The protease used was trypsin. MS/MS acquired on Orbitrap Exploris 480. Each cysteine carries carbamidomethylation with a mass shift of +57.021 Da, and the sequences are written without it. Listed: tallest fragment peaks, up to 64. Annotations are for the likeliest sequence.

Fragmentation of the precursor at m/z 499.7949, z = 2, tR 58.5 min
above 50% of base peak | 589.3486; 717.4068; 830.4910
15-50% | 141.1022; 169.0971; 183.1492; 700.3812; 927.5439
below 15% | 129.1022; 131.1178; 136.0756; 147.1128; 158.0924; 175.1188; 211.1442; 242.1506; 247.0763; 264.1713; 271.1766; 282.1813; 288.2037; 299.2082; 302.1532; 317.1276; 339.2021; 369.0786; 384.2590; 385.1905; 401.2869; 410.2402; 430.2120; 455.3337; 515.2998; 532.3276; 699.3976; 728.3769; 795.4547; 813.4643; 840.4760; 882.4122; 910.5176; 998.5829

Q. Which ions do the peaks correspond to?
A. 717.4068 (y6); 830.4910 (y7); 589.3486 (y5); 927.5439 (y8); 169.0971 (b2); 183.1492 (internal PL-CO); 700.3812 (y6-NH3); 141.1022 (a2); 211.1442 (internal PL); 175.1188 (y1); 339.2021 (internal PLQ); 910.5176 (y8-NH3); 532.3276 (y4); 998.5829 (precursor); 282.1813 (b3); 813.4643 (y7-NH3); 401.2869 (y3); 271.1766 (y2-NH3); 288.2037 (y2); 410.2402 (b4); 264.1713 (b3-H2O); 242.1506 (internal LQ); 317.1276 (internal QGM); 302.1532 (internal GMI); 158.0924 (y1-NH3); 430.2120 (internal LQGM); 515.2998 (y4-NH3); 384.2590 (y3-NH3)

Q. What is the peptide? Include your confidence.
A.
- APLQGMILR (confidence 99%)

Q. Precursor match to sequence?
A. The theoretical m/z is 499.7944, which gives an error of +1.0 ppm.

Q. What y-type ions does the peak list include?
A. y1, y2, y3, y4, y5, y6, y7 and y8.

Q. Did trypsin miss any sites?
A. Missed sites: 0.

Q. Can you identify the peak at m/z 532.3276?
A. It is y4 at m/z 532.3276: the last 4 residues (MILR), charge 1+.